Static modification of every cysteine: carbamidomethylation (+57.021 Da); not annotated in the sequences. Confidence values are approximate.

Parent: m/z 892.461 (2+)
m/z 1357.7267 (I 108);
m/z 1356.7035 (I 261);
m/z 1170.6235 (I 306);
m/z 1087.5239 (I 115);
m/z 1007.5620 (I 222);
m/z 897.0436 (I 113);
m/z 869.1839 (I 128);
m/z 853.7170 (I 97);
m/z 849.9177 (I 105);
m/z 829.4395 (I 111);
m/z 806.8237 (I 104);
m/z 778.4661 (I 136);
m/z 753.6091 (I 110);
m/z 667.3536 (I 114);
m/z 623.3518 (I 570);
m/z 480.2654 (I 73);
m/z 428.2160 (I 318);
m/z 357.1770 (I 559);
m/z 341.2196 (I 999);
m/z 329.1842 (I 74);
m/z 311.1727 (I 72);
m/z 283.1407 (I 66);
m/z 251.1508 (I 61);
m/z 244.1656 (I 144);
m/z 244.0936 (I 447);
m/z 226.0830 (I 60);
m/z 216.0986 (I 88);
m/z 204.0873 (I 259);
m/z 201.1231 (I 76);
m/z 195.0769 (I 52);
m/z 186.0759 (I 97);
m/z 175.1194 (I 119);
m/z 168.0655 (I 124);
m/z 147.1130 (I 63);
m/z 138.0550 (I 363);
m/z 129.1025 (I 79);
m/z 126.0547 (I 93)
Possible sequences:
1. NELAWYQQKPGQPPK: 0.99
Modified residues: none; Elemental formula: C82H122N22O23; Monoisotopic mass: 1782.9053 Da; Intensity explained: 62%; Backbone bonds with an ion: 9 of 14; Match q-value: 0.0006; Cleavage: one end was not made by the enzyme; Residues whose order the peaks leave open: N1-E2, Q7-K9, P10-Q12
Ion assignments:
* 129.1025 = y1-H2O
* 147.1130 = y1
* 216.0986 = a2
* 226.0830 = b2-H2O
* 244.0936 = b2
* 244.1656 = y2
* 283.1407 = internal PGQ
* 329.1842 = a3
* 341.2196 = y3
* 357.1770 = b3
* 428.2160 = b4
* 623.3518 = y6
* 1007.5620 = y9
* 1170.6235 = y10
* 1356.7035 = y11

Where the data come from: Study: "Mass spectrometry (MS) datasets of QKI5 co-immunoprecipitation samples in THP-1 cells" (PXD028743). Sample origin: Homo sapiens. Experimental condition: strain: THP-1; material: nuclear lysate; treatment: anti-QKI5 immunoprecipitation. Protein cleavage by trypsin. Recorded with HCD fragmentation (instrument: Q Exactive).